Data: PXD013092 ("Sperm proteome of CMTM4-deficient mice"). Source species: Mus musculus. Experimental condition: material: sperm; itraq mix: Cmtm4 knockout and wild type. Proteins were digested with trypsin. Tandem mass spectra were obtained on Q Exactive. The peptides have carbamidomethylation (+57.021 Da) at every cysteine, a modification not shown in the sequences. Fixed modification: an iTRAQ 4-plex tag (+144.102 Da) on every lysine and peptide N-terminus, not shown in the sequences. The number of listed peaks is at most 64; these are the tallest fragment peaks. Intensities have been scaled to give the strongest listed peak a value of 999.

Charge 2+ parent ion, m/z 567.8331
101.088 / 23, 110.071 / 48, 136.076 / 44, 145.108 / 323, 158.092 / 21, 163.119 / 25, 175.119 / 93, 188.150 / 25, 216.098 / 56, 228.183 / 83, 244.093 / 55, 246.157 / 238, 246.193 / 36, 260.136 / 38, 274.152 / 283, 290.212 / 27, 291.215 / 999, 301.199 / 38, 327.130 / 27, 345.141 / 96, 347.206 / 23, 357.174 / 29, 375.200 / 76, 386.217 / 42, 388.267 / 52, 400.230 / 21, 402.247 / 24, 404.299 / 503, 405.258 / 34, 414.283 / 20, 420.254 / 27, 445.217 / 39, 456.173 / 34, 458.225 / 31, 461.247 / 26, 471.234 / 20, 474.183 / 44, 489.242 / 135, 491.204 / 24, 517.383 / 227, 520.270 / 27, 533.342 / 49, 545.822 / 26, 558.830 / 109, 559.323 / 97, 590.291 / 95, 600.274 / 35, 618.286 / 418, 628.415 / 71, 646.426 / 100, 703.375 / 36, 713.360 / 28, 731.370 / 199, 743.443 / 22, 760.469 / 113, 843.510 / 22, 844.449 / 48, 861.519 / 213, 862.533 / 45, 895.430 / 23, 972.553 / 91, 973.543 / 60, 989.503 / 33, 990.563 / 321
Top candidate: ETNELLK
Confidence: 99%
Mods: only the fixed ones; Chemical formula: C44[13C]6H87N11[15N]2O16; Error: -1.7 ppm; Intensity explained: 76%; Protein: Syntaxin-12 (Stx12, Q9ER00); Location: 76-82; Precursor neutral mass: 1133.652 Da
Interpreted peaks:
101.088 / 23 <?>, 110.071 / 48 <?>, 136.076 / 44 <?>, 145.108 / 323 <cleaved tag>, 158.092 / 21 <?>, 163.119 / 25 <?>, 175.119 / 93 <?>, 188.150 / 25 <?>, 216.098 / 56 <int. TN>, 228.183 / 83 <?>, 244.093 / 55 <int. NE>, 246.157 / 238 <a1>, 246.193 / 36 <?>, 260.136 / 38 <?>, 274.152 / 283 <b1>, 290.212 / 27 <?>, 291.215 / 999 <y1>, 301.199 / 38 <?>, 327.130 / 27 <int. TNE-H2O>, 345.141 / 96 <int. TNE>, 347.206 / 23 <a2>, 357.174 / 29 <int. NEL>, 375.200 / 76 <b2>, 386.217 / 42 <?>, 388.267 / 52 <?>, 400.230 / 21 <?>, 402.247 / 24 <?>, 404.299 / 503 <y2>, 405.258 / 34 <?>, 414.283 / 20 <?>, 420.254 / 27 <?>, 445.217 / 39 <?>, 456.173 / 34 <?>, 458.225 / 31 <int. TNEL>, 461.247 / 26 <a3>, 471.234 / 20 <b3-H2O>, 474.183 / 44 <?>, 489.242 / 135 <b3>, 491.204 / 24 <?>, 517.383 / 227 <y3>, 520.270 / 27 <?>, 533.342 / 49 <?>, 545.822 / 26 <?>, 558.830 / 109 <p-H2O++>, 559.323 / 97 <p-NH3++>, 590.291 / 95 <a4>, 600.274 / 35 <b4-H2O>, 618.286 / 418 <b4>, 628.415 / 71 <y4-H2O>, 646.426 / 100 <y4>, 703.375 / 36 <a5>, 713.360 / 28 <b5-H2O>, 731.370 / 199 <b5>, 743.443 / 22 <y5-NH3>, 760.469 / 113 <y5>, 843.510 / 22 <y6-H2O>, 844.449 / 48 <b6>, 861.519 / 213 <y6>, 862.533 / 45 <?>, 895.430 / 23 <?>, 972.553 / 91 <?>, 973.543 / 60 <?>, 989.503 / 33 <?>, 990.563 / 321 <?>